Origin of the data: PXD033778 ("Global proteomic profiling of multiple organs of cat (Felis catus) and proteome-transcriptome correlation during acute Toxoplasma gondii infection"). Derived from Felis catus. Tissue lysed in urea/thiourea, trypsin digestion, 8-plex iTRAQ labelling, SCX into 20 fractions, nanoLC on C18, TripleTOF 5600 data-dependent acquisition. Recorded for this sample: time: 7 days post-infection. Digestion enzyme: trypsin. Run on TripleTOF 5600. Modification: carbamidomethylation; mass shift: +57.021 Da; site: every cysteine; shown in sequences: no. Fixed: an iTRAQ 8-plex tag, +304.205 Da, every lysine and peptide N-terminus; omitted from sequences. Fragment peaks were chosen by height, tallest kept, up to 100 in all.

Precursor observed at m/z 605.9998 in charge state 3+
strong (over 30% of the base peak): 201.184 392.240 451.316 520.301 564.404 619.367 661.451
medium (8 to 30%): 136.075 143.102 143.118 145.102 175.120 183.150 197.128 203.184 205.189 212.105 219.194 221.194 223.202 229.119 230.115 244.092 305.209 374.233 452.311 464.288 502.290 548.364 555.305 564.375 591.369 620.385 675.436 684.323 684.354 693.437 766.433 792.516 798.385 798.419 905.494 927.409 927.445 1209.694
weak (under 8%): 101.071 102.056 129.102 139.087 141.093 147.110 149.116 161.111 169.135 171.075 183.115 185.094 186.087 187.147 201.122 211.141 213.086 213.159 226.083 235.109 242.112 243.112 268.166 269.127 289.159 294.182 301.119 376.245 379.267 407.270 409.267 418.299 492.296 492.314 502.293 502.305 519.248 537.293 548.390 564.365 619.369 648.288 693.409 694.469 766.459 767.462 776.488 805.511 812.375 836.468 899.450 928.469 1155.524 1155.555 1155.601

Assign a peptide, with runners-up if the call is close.
SYENELDPLK
Match probability: 0.99

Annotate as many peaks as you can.
451.316  y1
564.404  y2
661.451  y3
776.488  y4
392.240  b1
555.305  b2
684.354  b3
798.385  b4
927.445  b5
1155.555  b7
537.293  b2-H2O
102.056  immonium E
136.075  immonium Y

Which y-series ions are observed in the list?
y1, y2, y3 and y4.

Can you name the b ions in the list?
b1, b2, b3, b4, b5 and b7.

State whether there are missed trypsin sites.
No.

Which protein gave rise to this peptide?
Zinc-hook domain-containing protein (RAD50, A0ABI7ZEA7), residues 243 to 252.